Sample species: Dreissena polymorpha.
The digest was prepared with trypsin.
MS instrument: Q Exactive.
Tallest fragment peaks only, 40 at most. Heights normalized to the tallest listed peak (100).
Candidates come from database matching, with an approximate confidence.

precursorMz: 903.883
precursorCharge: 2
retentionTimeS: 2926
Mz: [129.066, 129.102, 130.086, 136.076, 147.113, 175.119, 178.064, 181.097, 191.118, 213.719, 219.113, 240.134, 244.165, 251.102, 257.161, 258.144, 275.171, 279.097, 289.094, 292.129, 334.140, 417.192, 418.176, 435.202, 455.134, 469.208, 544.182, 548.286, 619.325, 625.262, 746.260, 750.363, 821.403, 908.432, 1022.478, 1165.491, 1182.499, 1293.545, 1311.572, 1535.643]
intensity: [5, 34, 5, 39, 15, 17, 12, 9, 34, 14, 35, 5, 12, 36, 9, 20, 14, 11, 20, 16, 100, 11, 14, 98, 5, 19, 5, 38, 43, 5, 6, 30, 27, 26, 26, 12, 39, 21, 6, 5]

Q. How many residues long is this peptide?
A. The peptide is 15 residues long.

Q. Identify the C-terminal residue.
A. K = lysine.

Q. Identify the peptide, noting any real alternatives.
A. FADYQC(+57.02)NSAMAIC(+57.02)QK
Certainty: almost certain

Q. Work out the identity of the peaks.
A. 129.102 -> y1-H2O, 130.086 -> y1-NH3, 136.076 -> imm. Y, 147.113 -> y1, 191.118 -> a2, 219.113 -> b2, 251.102 -> int DY-CO, 257.161 -> y2-H2O, 258.144 -> y2-NH3, 275.171 -> y2, 279.097 -> int DY, 289.094 -> int QC(+57.02), 292.129 -> int YQ, 334.140 -> b3, 417.192 -> y3-H2O, 418.176 -> y3-NH3, 435.202 -> y3, 548.286 -> y4, 619.325 -> y5, 625.262 -> b5, 750.363 -> y6, 821.403 -> y7, 908.432 -> y8, 1022.478 -> y9, 1165.491 -> y10-NH3, 1182.499 -> y10, 1293.545 -> y11-NH3